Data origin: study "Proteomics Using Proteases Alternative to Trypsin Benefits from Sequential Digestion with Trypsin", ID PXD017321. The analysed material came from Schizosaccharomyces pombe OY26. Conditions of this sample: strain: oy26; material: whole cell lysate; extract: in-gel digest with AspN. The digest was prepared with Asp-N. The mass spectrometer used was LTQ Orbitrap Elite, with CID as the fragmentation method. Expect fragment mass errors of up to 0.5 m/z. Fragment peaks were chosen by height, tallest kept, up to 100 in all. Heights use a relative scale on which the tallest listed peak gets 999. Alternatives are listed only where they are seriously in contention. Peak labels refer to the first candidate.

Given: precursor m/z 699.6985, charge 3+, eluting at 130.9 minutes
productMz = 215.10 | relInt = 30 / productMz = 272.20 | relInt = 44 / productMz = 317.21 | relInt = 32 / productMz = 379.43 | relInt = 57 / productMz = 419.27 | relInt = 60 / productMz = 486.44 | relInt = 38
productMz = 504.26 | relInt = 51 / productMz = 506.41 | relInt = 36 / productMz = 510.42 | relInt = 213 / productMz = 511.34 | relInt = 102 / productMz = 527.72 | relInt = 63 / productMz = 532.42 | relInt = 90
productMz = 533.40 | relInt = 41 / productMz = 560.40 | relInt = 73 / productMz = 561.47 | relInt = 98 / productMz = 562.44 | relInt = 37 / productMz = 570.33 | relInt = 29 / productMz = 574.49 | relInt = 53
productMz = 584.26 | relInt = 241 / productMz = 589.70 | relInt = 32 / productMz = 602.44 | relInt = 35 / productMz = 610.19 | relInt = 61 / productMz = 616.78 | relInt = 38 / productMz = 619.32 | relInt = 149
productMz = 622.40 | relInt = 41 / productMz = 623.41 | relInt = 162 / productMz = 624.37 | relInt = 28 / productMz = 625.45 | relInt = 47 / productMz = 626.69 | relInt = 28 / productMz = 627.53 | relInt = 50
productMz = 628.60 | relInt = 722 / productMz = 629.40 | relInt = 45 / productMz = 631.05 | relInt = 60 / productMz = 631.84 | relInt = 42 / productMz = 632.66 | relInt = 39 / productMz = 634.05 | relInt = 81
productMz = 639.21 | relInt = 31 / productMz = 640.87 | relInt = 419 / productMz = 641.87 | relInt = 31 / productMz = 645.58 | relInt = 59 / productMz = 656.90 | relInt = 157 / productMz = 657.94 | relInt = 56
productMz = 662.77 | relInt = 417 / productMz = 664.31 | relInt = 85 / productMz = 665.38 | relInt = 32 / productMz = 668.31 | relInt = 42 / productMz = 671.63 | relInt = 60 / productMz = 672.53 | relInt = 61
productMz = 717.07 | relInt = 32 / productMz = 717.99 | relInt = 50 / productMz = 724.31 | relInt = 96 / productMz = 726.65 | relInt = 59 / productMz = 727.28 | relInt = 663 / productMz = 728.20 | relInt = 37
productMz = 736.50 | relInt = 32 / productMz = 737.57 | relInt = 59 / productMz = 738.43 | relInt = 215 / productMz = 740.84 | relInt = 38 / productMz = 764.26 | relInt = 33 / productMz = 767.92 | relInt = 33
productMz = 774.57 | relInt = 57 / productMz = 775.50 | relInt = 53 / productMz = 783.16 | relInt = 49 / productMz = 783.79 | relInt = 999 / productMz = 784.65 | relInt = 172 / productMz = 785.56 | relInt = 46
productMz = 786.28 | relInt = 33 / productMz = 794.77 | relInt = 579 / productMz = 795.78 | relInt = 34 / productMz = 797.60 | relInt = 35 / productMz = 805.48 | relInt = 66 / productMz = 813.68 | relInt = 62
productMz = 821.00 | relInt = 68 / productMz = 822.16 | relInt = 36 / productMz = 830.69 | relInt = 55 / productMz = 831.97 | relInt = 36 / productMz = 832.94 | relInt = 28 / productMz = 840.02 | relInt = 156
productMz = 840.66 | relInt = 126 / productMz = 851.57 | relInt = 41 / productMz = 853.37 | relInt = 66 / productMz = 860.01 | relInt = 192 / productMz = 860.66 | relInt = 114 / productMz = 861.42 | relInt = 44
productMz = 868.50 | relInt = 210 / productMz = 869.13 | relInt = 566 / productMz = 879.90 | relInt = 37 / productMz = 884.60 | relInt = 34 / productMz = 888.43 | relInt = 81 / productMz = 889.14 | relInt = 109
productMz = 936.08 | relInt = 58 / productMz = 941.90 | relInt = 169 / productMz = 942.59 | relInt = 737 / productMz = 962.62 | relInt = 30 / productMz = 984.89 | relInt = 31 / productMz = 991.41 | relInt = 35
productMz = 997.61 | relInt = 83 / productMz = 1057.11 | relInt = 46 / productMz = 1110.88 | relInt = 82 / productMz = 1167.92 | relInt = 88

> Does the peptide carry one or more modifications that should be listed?
Negative.

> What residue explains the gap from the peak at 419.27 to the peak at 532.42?
That is a gap of 113.15, so it matches leucine or isoleucine (L/I) (residue mass 113.08).

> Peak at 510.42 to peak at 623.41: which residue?
Gap: 112.99 | Match: leucine or isoleucine (L/I) | Residue mass: 113.08

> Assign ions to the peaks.
b2 = 215.10; b4 = 419.27; y4 = 510.42; b5 = 532.42; b5 M+1 = 533.40; y9(2+) = 561.47; y10(2+) = 619.32; y5 = 623.41; y5 M+1 = 624.37; y16(3+) = 628.60; y11(2+) = 662.77; y12(2+) = 727.28; y6 = 736.50; y13(2+) = 783.79; b14(2+) = 794.77; y14(2+) = 840.02; y15(2+) = 868.50; b16(2+) = 888.43; y16(2+) = 941.90

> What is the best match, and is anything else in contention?
* DVFGLLESDTQRLIMGFR | 99%